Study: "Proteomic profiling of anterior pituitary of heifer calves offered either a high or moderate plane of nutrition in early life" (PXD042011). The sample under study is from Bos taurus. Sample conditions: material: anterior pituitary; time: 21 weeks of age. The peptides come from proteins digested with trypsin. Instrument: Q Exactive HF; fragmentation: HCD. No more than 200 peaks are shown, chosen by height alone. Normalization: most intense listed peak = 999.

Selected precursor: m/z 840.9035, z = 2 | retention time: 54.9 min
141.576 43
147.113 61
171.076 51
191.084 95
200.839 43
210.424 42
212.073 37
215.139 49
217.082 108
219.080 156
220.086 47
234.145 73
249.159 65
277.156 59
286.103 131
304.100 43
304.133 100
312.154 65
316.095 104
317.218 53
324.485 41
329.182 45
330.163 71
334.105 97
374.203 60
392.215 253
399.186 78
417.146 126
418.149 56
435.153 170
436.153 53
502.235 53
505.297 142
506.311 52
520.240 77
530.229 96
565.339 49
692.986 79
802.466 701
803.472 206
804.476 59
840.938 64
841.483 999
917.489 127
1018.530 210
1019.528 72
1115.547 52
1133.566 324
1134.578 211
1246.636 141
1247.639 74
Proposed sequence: MSDTLDTDPSLLGTSK (secure, 99%)
Modifications: none
Elemental formula: C69H117N17O29S
Calculated monoisotopic mass: 1679.7924 Da
Precursor error: +0.0 ppm
Intensity explained: 65%
Protein: Ras-related protein Rab-3B (RAB3B, P10948)
Location: 187-202
Species: Bos taurus
Precursor neutral mass: 1679.792 Da
Order not shown by the fragments: M1-S2, P9-L11, G13-T14
Peak identities:
802.47,y8
1133.57,y11
392.22,y4
1134.58,y11 13C
1018.53,y10
803.47,y8 13C
435.15,b4
219.08,b2
505.30,y5
1246.64,y12
917.49,y9
417.15,b4-H2O
217.08,DT internal
316.10,b3-H2O
334.11,b3
530.23,b5-H2O
191.08,a2
1247.64,y12 13C
234.15,y2
1019.53,y10 13C
330.16,DTL internal
312.15,DTL-H2O internal
147.11,y1
374.20,y4-H2O
804.48,y8 13C2
418.15,b4-H2O 13C
436.15,b4 13C
1115.55,y11-H2O
215.14,TL internal
220.09,b2 13C